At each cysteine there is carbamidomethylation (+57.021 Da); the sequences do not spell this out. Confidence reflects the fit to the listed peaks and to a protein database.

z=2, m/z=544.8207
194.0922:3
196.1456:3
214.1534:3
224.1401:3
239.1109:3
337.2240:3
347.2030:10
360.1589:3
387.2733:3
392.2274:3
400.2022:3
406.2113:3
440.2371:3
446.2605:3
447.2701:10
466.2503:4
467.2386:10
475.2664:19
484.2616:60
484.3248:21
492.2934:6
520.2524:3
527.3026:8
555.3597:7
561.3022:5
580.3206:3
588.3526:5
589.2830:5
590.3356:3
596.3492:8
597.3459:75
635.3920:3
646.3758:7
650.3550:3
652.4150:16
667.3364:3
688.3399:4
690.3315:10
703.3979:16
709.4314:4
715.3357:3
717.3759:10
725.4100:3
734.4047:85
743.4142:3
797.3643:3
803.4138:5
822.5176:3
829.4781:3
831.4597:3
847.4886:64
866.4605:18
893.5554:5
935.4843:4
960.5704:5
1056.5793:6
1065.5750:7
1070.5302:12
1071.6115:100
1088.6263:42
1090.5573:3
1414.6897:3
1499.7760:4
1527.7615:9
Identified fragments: y(3) +TAR 347.20; y(4) +H 484.26; y(5) +I 597.35; y(6) +H 734.40; y(7) +L 847.49; y(8) +I 960.57; b(4) 492.29; y(4)-H2O 466.25; y(4)-NH3 467.24; y(5)-NH3 580.32; y(6)-NH3 717.38; y(7)-H2O 829.48; b(2)-H2O 224.14; b(3)-H2O 337.22; b(4)-NH3 475.27; b(5)-NH3 588.35; b(6)-NH3 725.41; a(2) 214.15; precursor 1088.63
Putative IDs:
* QILHIHTAR	0.99
Mods: none
Molecular formula: C48H81N17O12
Intensity explained: 54%
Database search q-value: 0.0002
Protein: Vesicle-fusing ATPase (Nsf, P46460)
Protein's organism: Mus musculus
Measured neutral mass: 1087.627 Da
Order not shown by the fragments: T7-R9

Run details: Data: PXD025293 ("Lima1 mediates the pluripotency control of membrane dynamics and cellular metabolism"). Sample origin: Mus musculus. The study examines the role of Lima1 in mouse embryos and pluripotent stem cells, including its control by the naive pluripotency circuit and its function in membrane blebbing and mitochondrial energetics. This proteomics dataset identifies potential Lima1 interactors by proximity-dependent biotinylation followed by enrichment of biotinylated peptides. Sample conditions: treatment: proximity-dependent biotinylation of Lima1 interactors; extract: anti-biotin antibody enrichment of biotinylated peptides. Digestion protease: trypsin. Source instrument: timsTOF Pro. Peaks come from MaxQuant's processed lists, in which most multiply charged fragments are given as 1+.